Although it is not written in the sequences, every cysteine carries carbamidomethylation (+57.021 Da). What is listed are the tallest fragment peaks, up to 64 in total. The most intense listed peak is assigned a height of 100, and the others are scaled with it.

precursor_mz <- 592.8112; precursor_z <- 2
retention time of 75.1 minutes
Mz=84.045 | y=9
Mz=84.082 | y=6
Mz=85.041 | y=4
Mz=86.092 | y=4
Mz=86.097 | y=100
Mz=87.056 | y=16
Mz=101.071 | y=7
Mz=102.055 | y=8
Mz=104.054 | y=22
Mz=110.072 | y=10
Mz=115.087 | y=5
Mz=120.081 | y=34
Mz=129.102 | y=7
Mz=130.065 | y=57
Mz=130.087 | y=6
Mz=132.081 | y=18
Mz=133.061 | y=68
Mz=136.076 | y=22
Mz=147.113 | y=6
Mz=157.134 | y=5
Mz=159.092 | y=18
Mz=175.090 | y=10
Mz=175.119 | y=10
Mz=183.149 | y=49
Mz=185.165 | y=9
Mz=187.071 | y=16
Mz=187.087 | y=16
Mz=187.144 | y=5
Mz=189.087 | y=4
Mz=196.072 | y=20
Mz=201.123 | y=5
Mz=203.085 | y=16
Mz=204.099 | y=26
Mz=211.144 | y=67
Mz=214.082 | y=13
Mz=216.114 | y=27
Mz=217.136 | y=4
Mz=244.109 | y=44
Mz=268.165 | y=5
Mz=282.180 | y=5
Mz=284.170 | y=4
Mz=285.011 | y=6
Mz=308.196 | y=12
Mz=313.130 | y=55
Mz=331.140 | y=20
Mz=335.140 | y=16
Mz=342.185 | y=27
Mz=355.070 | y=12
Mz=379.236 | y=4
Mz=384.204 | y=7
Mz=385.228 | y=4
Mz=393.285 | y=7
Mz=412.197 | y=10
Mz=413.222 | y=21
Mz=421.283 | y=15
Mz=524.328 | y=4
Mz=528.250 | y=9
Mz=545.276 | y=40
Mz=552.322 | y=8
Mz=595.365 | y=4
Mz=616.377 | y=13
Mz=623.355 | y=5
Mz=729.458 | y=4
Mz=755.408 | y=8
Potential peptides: {"GWSVPLPIMAN": "almost certain, 99%"}
Calculated mass: 1183.6060 Da | Mass error: +1.6 ppm | Explained intensity: 66% | Cleavages seen: 7 of 10 | Observed mass: 1183.608 Da | Order not fixed by the main ion series: G1-W2, P5-L6, P7-I8
Ions assigned:
Mz=84.045 | y=9 | ion=?
Mz=84.082 | y=6 | ion=?
Mz=85.041 | y=4 | ion=?
Mz=86.092 | y=4 | ion=?
Mz=86.097 | y=100 | ion=imm(L/I)
Mz=87.056 | y=16 | ion=imm(N)
Mz=101.071 | y=7 | ion=?
Mz=102.055 | y=8 | ion=?
Mz=104.054 | y=22 | ion=imm(M)
Mz=110.072 | y=10 | ion=?
Mz=115.087 | y=5 | ion=?
Mz=120.081 | y=34 | ion=?
Mz=129.102 | y=7 | ion=?
Mz=130.065 | y=57 | ion=?
Mz=130.087 | y=6 | ion=?
Mz=132.081 | y=18 | ion=?
Mz=133.061 | y=68 | ion=y(1)
Mz=136.076 | y=22 | ion=?
Mz=147.113 | y=6 | ion=?
Mz=157.134 | y=5 | ion=?
Mz=159.092 | y=18 | ion=imm(W)
Mz=175.090 | y=10 | ion=internal-MA-CO
Mz=175.119 | y=10 | ion=?
Mz=183.149 | y=49 | ion=internal-PL-CO
Mz=185.165 | y=9 | ion=?
Mz=187.071 | y=16 | ion=y(2)-NH3
Mz=187.087 | y=16 | ion=?
Mz=187.144 | y=5 | ion=?
Mz=189.087 | y=4 | ion=?
Mz=196.072 | y=20 | ion=?
Mz=201.123 | y=5 | ion=?
Mz=203.085 | y=16 | ion=internal-MA
Mz=204.099 | y=26 | ion=y(2)
Mz=211.144 | y=67 | ion=internal-PL
Mz=214.082 | y=13 | ion=?
Mz=216.114 | y=27 | ion=a(2)
Mz=217.136 | y=4 | ion=?
Mz=244.109 | y=44 | ion=b(2)
Mz=268.165 | y=5 | ion=?
Mz=282.180 | y=5 | ion=?
Mz=284.170 | y=4 | ion=?
Mz=285.011 | y=6 | ion=?
Mz=308.196 | y=12 | ion=internal-PLP
Mz=313.130 | y=55 | ion=b(3)-H2O
Mz=331.140 | y=20 | ion=b(3)
Mz=335.140 | y=16 | ion=y(3)
Mz=342.185 | y=27 | ion=internal-PIM
Mz=355.070 | y=12 | ion=?
Mz=379.236 | y=4 | ion=?
Mz=384.204 | y=7 | ion=?
Mz=385.228 | y=4 | ion=?
Mz=393.285 | y=7 | ion=?
Mz=412.197 | y=10 | ion=b(4)-H2O
Mz=413.222 | y=21 | ion=internal-PIMA
Mz=421.283 | y=15 | ion=internal-PLPI
Mz=524.328 | y=4 | ion=?
Mz=528.250 | y=9 | ion=y(5)-NH3
Mz=545.276 | y=40 | ion=y(5)
Mz=552.322 | y=8 | ion=internal-PLPIM
Mz=595.365 | y=4 | ion=?
Mz=616.377 | y=13 | ion=?
Mz=623.355 | y=5 | ion=internal-PLPIMA
Mz=729.458 | y=4 | ion=?
Mz=755.408 | y=8 | ion=y(7)

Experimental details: The proteins were cleaved with trypsin. Tandem mass spectra were obtained by HCD.